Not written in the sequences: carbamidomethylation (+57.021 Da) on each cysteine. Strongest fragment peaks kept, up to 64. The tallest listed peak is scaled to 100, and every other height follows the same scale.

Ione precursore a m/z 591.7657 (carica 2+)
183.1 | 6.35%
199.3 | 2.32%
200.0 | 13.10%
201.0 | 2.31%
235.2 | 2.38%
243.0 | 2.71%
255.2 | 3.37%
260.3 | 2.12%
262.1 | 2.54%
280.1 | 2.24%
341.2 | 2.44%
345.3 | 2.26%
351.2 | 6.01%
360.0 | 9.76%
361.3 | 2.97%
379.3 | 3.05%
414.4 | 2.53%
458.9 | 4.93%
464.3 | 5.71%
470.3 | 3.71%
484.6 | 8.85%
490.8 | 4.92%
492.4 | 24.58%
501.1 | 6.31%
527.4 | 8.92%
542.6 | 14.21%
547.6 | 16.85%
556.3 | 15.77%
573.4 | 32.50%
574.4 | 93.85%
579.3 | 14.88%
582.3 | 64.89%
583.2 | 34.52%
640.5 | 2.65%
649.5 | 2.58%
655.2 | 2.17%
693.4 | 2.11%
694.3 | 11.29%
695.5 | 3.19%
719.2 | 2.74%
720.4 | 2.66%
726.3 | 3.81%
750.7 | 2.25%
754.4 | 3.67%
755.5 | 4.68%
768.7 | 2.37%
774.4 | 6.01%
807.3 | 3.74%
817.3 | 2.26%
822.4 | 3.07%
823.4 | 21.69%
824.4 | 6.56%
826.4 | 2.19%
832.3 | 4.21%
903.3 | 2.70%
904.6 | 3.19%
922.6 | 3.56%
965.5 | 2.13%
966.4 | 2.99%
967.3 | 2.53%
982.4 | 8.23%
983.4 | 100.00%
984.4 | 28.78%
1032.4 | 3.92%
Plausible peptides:
* AQCEDDLAEK(+4) (confidence 99%)
PTMs: a SILAC label on K10
Elemental formula: C46H71[2H]4N13O21S
Precursor error: -0.3 ppm
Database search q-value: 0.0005
From protein: Aspartyl/asparaginyl beta-hydroxylase (ASPH, Q12797)
Position in protein: 382-391
Order not shown by the fragments: none
Assignments:
y2: 280.1
y3: 351.2
y4: 464.3
y5: 579.3
y6: 694.3
y7: 823.4
y8: 983.4
y8++: 492.4
y9++: 556.3
b2: 200.0
b3: 360.0
b6: 719.2
b7: 832.3
b8: 903.3
b9: 1032.4
y2-H2O: 262.1
y8-H2O: 965.5
y8-NH3: 966.4
b2-NH3: 183.1
precursor-H2O++: 582.3
y7 isotope: 824.4
y8 isotope: 984.4

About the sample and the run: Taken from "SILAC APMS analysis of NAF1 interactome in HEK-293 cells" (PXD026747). The origin of the sample is Homo sapiens. The sample: strain: Flp-In T-REx 293; material: cells; time: 3 h induction. The peptides come from proteins digested with trypsin. The experiment used LTQ Orbitrap Elite as its mass spectrometer. Low-resolution MS/MS; allow 0.5 m/z on fragment masses.